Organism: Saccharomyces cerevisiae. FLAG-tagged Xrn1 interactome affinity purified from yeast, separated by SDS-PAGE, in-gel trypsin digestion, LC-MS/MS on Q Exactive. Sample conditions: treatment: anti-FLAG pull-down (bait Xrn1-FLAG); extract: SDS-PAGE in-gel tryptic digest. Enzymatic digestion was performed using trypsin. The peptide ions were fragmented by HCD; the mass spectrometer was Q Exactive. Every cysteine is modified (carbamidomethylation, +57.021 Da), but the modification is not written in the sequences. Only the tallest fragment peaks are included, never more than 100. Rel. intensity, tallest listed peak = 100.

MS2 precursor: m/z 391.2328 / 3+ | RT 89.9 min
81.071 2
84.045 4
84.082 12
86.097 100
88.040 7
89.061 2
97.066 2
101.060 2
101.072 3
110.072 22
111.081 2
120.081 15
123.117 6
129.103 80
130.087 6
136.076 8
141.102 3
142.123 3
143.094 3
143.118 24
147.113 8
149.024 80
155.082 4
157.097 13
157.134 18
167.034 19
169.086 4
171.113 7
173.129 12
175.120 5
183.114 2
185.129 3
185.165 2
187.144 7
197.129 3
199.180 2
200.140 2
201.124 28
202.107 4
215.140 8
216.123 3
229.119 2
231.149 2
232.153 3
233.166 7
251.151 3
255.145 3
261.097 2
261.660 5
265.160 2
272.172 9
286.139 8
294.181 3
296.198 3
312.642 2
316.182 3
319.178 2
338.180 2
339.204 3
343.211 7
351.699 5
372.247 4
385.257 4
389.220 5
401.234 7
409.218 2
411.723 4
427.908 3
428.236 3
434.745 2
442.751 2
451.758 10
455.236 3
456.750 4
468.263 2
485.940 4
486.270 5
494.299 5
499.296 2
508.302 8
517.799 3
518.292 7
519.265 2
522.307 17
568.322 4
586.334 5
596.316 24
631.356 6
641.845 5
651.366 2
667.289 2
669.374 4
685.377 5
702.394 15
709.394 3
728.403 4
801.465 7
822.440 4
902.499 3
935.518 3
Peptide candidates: {"GVLTVAHSIFK": "99%"}
Formula: C55H90N14O14 | Theoretical neutral mass: 1170.6761 Da | Matched intensity: 41% | Cleavages seen: 8 of 10 | From protein: Importin alpha re-exporter (CSE1, P33307) | Species: Saccharomyces cerevisiae | Precursor neutral mass: 1170.677 Da | Order taken from the database: G1-V2, S8-I9
Marked peaks: imm L/I 86.097 | a2 129.103 | imm H 110.072 | imm F 120.081 | y6 702.394 | b2 157.097 | imm K-NH3 84.082 | y8²⁺ 451.758 | y1 147.113 | y9²⁺ 508.302 | y7²⁺ 401.234 | y7 801.465 | y1-NH3 130.087 | y5 631.356 | y4 494.299 | y6²⁺ 351.699 | y5²⁺ 316.182 | y2 294.181 | y9³⁺ 339.204 | TVAH internal 409.218 | y8-H2O²⁺ 442.751 | HSI internal 338.180 | y9-H2O²⁺ 499.296